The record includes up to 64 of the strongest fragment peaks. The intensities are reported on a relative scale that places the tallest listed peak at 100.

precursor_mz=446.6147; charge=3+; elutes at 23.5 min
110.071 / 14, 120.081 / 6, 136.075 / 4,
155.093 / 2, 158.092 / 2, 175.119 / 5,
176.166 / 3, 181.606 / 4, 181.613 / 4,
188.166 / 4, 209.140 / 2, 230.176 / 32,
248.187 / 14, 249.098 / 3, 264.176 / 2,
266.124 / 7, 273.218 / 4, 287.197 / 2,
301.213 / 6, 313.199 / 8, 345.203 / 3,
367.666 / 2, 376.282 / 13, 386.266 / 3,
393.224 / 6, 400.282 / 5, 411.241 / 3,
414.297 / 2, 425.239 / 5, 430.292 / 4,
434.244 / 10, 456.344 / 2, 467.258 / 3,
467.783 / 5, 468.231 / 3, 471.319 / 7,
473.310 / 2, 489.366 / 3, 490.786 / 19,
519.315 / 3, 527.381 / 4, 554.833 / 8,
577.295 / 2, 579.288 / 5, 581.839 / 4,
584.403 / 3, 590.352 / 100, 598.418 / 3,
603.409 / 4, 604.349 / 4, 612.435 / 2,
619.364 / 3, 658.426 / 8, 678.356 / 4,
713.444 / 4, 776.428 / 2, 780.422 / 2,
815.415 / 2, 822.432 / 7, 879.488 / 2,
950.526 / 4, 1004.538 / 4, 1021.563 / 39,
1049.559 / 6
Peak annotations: y1 +K[+229.1629] (376.28), y2 +L (489.37), y3 +N (603.41), y7++ (519.32), b1 +[+229.1629]-A (301.21), b2 +V (400.28), b3 +A (471.32), b4 +I (584.40), a1 (273.22)
First choice: [+229.1629]-AVAIENLK[+229.1629] and a sodium ion in place of a proton (+21.982 Da), position not fixed by the fragments
Assignment confidence: 40%
Next best: another sequence or form 60%
Observed mass: 1336.822 Da

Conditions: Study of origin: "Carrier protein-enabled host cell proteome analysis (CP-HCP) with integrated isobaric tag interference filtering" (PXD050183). Organism of origin: Escherichia coli. Proteolytic enzyme: trypsin. The instrument was Orbitrap Fusion, and the fragmentation method was HCD.